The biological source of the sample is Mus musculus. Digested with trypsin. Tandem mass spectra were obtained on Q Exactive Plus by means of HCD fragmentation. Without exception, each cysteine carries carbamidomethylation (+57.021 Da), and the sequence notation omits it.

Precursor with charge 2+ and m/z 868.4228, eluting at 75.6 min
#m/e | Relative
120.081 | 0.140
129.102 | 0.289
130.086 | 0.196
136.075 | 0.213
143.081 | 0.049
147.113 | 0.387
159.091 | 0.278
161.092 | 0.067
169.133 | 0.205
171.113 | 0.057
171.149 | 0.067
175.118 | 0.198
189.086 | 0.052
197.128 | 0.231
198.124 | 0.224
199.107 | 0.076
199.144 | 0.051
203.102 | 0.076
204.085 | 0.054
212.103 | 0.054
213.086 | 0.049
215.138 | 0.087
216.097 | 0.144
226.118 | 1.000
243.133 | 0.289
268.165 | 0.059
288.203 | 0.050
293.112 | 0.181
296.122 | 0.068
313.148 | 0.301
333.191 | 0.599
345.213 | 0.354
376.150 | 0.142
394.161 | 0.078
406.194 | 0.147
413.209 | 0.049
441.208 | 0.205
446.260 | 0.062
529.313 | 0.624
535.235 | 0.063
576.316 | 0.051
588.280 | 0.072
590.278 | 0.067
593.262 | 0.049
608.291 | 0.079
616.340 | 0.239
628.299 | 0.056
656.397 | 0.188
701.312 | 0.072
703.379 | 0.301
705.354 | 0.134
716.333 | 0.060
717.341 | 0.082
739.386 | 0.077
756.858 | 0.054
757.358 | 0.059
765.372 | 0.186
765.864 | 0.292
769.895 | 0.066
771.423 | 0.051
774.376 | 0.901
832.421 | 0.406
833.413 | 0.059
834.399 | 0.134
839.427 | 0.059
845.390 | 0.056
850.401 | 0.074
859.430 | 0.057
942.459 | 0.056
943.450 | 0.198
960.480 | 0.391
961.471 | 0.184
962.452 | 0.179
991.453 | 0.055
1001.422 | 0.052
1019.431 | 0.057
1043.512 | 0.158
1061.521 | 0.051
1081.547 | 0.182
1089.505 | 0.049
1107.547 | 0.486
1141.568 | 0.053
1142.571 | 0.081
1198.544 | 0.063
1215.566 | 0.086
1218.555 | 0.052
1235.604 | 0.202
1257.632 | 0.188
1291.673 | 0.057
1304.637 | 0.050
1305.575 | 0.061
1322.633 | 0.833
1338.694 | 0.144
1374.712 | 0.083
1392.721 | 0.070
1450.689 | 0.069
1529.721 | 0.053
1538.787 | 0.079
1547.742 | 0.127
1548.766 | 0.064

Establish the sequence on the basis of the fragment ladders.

The precursor ion (m/z 868.4228, charge 2+) has a neutral mass of 1734.831 Da.

y-ion series, C-terminus onward, starting at 19.018 (water plus a proton):
y1 147.113: +128.095 = K
y2 333.191: +186.078 = W
y4 529.313: +196.122 = perhaps P + V (order unknown)
y5 616.340: +87.027 = S
y6 703.379: +87.039 = S
y7 832.421: +129.042 = E
y8 960.480: +128.059 = Q
y9 1107.547: +147.067 = F
y10 1235.604: +128.057 = Q
y11 1322.633: +87.029 = S
y12 1450.689: +128.056 = Q
y13 1547.742: +97.053 = P
The whole peptide (MH+) lies 188.10 above the last y ion, matching perhaps S + T (order unknown)

Reading, N- to C-terminus: {188.10}PQSQFQESS{196.122}WK (unresolved stretches are given as masses).

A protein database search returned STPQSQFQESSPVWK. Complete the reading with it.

ST accounts for the 188.10 gap (calc. 188.080).
PV accounts for the 196.122 gap (calc. 196.121).
The whole peptide comes to 1734.821 Da, against 1734.831 measured.

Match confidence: probable
Assignments:
ion	m/z
imm. F	120.081
y1-H2O	129.102
y1-NH3	130.086
y1	147.113
imm. W	159.091
a2	161.092
internal-PV-CO	169.133
internal-TP-CO	171.113
b2	189.086
internal-PV	197.128
internal-PQ-CO	198.124
internal-TP	199.107
internal-QS	216.097
internal-PQ	226.118
internal-PQS	313.148
y2	333.191
internal-PQSQ	441.208
y4	529.313
internal-PQSQF	588.280
y5	616.340
y6	703.379
internal-PQSQFQ	716.333
y12-NH3++	717.341
y13-H2O++	765.372
y13-NH3++	765.864
y13++	774.376
y7	832.421
y8-H2O	942.459
y8-NH3	943.450
y8	960.480
y9	1107.547
y10	1235.604
y11-H2O	1304.637
y11	1322.633
y12	1450.689
y13-H2O	1529.721
y13	1547.742